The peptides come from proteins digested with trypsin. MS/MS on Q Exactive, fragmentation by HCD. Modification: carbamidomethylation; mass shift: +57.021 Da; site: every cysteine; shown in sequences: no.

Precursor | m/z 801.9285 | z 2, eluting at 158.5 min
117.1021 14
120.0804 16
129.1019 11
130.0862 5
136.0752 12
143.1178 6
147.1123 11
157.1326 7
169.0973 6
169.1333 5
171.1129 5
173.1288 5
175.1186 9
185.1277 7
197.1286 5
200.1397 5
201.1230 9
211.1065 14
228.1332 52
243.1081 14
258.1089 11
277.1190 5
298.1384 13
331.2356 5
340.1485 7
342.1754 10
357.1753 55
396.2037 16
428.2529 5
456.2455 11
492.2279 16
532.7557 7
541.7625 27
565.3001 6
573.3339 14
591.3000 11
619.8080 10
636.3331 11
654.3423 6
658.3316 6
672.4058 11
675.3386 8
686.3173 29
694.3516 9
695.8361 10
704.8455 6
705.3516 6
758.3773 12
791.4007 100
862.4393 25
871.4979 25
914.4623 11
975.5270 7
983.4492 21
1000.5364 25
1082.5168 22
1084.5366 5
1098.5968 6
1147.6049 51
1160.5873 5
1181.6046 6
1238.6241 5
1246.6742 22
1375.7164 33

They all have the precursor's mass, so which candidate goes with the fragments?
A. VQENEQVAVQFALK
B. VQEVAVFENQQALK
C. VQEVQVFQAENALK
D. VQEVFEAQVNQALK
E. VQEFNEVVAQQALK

Answer: D
b and y ions with a match: 6 for A, 8 for B, 8 for C, 12 for D and 6 for E.

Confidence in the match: very strong, 99%
Identified fragments: 120.0804: immonium F | 129.1019: y1-H2O | 130.0862: y1-NH3 | 147.1123: y1 | 200.1397: a2 | 211.1065: b2-NH3 | 228.1332: b2 | 331.2356: y3 | 340.1485: b3-NH3 | 342.1754: internal QVN | 357.1753: b3 | 456.2455: b4 | 565.3001: y10-H2O 2+ | 573.3339: y5 | 672.4058: y6 | 871.4979: y8 | 1000.5364: y9 | 1147.6049: y10 | 1246.6742: y11 | 1375.7164: y12